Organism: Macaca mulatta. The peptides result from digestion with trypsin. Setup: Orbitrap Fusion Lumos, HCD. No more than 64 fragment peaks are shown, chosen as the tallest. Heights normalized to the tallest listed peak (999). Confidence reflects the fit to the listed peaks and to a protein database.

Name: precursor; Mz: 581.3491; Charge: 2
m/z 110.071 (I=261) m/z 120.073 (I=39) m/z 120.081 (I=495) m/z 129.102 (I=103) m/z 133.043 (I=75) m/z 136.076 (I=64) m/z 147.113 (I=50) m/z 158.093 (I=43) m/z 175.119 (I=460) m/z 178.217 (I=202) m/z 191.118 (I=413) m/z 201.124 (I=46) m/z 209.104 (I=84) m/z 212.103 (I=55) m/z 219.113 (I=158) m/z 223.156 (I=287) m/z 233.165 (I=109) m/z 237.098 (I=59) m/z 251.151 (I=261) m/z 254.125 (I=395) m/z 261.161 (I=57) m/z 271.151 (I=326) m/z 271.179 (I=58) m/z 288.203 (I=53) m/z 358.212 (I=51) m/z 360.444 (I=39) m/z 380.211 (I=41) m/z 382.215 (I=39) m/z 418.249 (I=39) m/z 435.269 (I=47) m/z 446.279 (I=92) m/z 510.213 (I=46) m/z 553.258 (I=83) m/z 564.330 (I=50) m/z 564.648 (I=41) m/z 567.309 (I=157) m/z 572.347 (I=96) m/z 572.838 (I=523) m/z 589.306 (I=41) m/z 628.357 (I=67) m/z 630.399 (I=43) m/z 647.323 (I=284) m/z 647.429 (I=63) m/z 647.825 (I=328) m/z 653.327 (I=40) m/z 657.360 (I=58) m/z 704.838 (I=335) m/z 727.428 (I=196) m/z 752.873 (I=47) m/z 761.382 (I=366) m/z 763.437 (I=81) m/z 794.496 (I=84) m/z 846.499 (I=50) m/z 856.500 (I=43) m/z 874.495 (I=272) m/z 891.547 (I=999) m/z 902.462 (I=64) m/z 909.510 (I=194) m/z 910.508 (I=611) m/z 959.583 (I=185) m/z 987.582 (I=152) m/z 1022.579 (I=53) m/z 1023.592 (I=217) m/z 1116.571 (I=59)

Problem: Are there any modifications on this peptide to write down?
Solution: None.

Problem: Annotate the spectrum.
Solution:
175.119  y1
288.203  y2
435.269  y3
647.429  y5
794.496  y6
891.547  y7
446.279  y7^2+
271.151  b2
628.357  b5
727.428  b6
874.495  b7
987.582  b8
158.093  y1-NH3
271.179  y2-NH3
418.249  y3-NH3
630.399  y5-NH3
254.125  b2-NH3
846.499  a7
959.583  a8
572.347  precursor-H2O^2+
572.838  precursor-NH3^2+
233.165  int. FL-CO
261.161  int. FL
358.212  int. PFL
120.081  imm F

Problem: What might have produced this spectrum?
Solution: NRPFLVFIR [99%]

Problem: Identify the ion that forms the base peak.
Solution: m/z 891.547 is y7: the last 7 residues (PFLVFIR), charge 1+.

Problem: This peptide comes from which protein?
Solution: Antithrombin-III (SERPINC1, A0N066), residues 437 to 445 (other genes whose proteins hold it: 1).

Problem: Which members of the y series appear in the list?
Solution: y1, y2, y3, y5, y6 and y7.

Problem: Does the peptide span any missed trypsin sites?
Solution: None.